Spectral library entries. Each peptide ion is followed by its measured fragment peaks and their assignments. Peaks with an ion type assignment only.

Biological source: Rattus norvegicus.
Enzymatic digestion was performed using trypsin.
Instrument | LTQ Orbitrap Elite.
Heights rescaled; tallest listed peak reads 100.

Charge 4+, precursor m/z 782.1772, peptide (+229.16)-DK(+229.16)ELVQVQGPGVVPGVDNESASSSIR
101.071	14	imm. Q
155.081	57	internal GP
175.119	23	y1
212.103	24	internal GPG
230.170	59	intact tag
254.150	21	internal PGV
369.177	22	internal PGVD
472.795	17	b4++
522.329	33	b5++
586.358	94	b6++
635.892	90	b7++
659.816	44	y13++
699.921	94	b8++
707.368	39	y7
728.433	100	b9++
805.469	79	b11++
855.005	28	b12++
950.455	31	y9
1043.652	20	b5
1065.480	31	y10
Match confidence: secure

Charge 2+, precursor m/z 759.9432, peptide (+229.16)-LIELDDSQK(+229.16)
102.055	9	imm. E
230.170	100	intact tag
315.260	18	a1
343.254	33	b1
376.276	30	y1
456.338	12	b2
504.337	7	y2
585.381	13	b3
591.365	19	y3
706.404	10	y4
750.943	7	precursor-H2O++
813.507	7	b5
821.432	8	y5
928.519	12	b6
934.521	7	y6
Match confidence: secure

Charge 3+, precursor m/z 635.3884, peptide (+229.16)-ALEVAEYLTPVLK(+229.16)
102.055	24	imm. E
136.076	99	imm. Y
169.134	22	internal PV-CO
197.128	18	internal PV
230.170	30	intact tag
343.245	14	y4++
376.275	50	y1
489.359	56	y2
543.334	33	b3
588.432	33	y3
642.403	39	b4
685.481	68	y4
713.442	33	b5
786.534	14	y5
842.483	100	b6
Match confidence: secure

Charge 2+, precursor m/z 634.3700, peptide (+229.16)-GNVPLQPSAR
101.071	7	imm. Q
112.088	6	imm. R-NH3
158.093	6	y1-NH3
175.119	43	y1
229.129	8	y2-NH3
230.170	100	intact tag
287.192	25	b1
339.203	15	internal PLQ
373.240	7	a2
401.234	46	b2
413.214	30	y4-NH3
430.241	17	y4
472.308	38	a3
500.303	66	b3
625.365	8	precursor-H2O++
625.860	14	precursor-NH3++
671.387	6	y6
710.440	23	b5
768.437	55	y7
810.506	11	a6
838.497	40	b6
867.507	13	y8
981.551	7	y9
Match confidence: secure